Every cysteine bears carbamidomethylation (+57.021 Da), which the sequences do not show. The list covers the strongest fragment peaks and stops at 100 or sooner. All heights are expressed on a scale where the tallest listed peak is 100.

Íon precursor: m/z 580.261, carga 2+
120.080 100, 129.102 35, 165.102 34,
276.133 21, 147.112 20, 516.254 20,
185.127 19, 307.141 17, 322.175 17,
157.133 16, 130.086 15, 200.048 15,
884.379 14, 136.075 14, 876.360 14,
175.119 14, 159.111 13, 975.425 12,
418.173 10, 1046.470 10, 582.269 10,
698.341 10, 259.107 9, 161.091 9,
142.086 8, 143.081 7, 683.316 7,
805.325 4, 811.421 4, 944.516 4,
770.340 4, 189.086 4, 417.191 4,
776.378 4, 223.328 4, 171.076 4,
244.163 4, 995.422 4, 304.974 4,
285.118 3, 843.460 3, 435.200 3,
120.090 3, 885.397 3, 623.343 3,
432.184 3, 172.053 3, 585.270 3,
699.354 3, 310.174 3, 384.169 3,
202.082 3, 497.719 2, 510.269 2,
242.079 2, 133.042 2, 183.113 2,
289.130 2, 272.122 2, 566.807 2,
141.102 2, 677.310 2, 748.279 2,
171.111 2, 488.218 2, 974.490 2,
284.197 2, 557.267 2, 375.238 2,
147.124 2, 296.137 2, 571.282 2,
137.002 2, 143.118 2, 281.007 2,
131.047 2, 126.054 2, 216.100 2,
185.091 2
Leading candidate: FQNSTFQCK, probability 0.99
Modified residues: only the fixed ones
Molecular formula: C50H74N14O16S
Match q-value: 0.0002
Measured neutral mass: 1158.507 Da
Fragment annotation:
| m/z | ion |
|---|---|
| 120.080 | imm. F |
| 129.102 | y1-H2O |
| 130.086 | y1-NH3 |
| 133.042 | imm. C(cam) |
| 147.112 | y1 |
| 259.107 | b2-NH3 |
| 276.133 | b2 |
| 289.130 | y2-H2O |
| 307.141 | y2 |
| 417.191 | y3-H2O |
| 418.173 | y3-NH3 |
| 435.200 | y3 |
| 497.719 | y8-H2O++ |
| 582.269 | y4 |
| 683.316 | y5 |
| 770.340 | y6 |
| 884.379 | y7 |
| 995.422 | y8-NH3 |

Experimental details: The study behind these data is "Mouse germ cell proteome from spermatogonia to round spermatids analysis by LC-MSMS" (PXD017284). Derived from Mus musculus. Enzyme: trypsin. How were the spectra acquired? On Q Exactive HF, using HCD.